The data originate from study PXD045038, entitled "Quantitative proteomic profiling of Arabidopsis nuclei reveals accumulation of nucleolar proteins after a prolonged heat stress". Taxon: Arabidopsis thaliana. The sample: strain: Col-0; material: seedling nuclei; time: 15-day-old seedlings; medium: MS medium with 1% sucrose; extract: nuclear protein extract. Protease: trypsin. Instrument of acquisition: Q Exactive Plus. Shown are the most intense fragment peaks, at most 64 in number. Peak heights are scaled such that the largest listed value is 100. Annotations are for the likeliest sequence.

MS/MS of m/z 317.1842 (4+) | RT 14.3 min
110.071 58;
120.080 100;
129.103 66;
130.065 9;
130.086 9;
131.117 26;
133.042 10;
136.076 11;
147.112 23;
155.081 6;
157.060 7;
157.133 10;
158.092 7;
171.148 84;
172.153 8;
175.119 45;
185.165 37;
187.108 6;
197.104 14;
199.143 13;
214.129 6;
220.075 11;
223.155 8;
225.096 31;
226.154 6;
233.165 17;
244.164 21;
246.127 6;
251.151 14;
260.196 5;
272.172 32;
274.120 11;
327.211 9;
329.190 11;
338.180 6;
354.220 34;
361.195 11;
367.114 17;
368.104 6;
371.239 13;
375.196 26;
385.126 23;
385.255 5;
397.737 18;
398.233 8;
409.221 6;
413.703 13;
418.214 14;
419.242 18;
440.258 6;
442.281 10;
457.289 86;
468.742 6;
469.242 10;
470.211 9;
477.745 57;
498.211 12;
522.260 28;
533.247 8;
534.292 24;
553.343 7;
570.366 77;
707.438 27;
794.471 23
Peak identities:
mz,ion
147.112,y1 +K
244.164,y2 +P
457.289,y4 +GR
570.366,y5 +L
707.438,y6 +H
354.220,y6++
794.471,y7 +S
397.737,y7++
477.745,y8++ +C[+57.0215]
534.292,y9++ +L
199.143,b2 +VV
129.103,y1-H2O
130.086,y1-NH3
226.154,y2-H2O
440.258,y4-NH3
553.343,y5-NH3
468.742,y8-H2O++
469.242,y8-NH3++
171.148,a2
197.104,internal SH-CO
214.129,internal GR
223.155,internal HL-CO
225.096,internal SH
246.127,internal LC[+57.0215]-CO
251.151,internal HL
274.120,internal LC[+57.0215]
327.211,internal LGR
338.180,internal SHL
385.126,internal C[+57.0215]SH
498.211,internal LC[+57.0215]SH
110.071,H immonium
133.042,C(cam) immonium
172.153,a2 13C
Shortlist:
#1 VVLC[+57.0215]SHLGRPK (secure, 99%)
Modifications: carbamidomethylation on C4; Monoisotopic mass: 1264.7074 Da; Precursor mass error: +0.2 ppm; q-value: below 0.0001; Measured neutral mass: 1264.708 Da; Order not shown by the fragments: G8-R9